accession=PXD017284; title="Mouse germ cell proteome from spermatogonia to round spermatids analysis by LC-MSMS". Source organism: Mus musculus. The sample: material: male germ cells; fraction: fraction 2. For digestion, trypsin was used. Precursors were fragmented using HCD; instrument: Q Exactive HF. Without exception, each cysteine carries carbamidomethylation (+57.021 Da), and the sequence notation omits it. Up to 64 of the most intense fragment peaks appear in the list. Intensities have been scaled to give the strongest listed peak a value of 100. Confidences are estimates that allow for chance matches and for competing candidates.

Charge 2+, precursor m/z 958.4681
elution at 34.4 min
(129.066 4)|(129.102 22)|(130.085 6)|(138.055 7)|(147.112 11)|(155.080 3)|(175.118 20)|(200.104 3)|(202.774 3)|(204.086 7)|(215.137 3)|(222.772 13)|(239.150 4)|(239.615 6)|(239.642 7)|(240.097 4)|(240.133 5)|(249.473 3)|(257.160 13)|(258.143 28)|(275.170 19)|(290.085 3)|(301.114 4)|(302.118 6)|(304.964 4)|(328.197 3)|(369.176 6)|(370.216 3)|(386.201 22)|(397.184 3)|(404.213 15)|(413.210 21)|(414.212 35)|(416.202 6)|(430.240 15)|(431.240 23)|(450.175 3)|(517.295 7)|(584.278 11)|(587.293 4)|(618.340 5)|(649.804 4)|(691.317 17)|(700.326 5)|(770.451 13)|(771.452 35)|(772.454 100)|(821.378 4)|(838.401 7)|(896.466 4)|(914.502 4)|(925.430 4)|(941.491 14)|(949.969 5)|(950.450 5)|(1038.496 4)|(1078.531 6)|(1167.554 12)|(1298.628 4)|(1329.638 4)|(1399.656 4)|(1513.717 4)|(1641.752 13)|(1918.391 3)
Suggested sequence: KAQMQNHSLEMTLEQK (high, 98%)
Chemical formula: C79H134N24O27S2
Error: -3.9 ppm
Intensity explained: 38%
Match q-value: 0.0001
Protein: Transforming acidic coiled-coil-containing protein 3 (Tacc3, Q9JJ11)
Location: 595-610
Labelled peaks:
129.10: y1-H2O
130.09: y1-NH3
147.11: y1
257.16: y2-H2O
258.14: y2-NH3
275.17: y2
328.20: b3
386.20: y3-H2O
404.21: y3
517.30: y4
584.28: b10 2+
587.29: b5
618.34: y5
649.80: b11 2+
691.32: b12-H2O 2+
700.33: b12 2+
821.38: b14 2+
838.40: b7
925.43: b8
949.97: prec-NH3 2+
1038.50: b9
1078.53: y9
1167.55: b10
1329.64: y11
1399.66: b12
1641.75: b14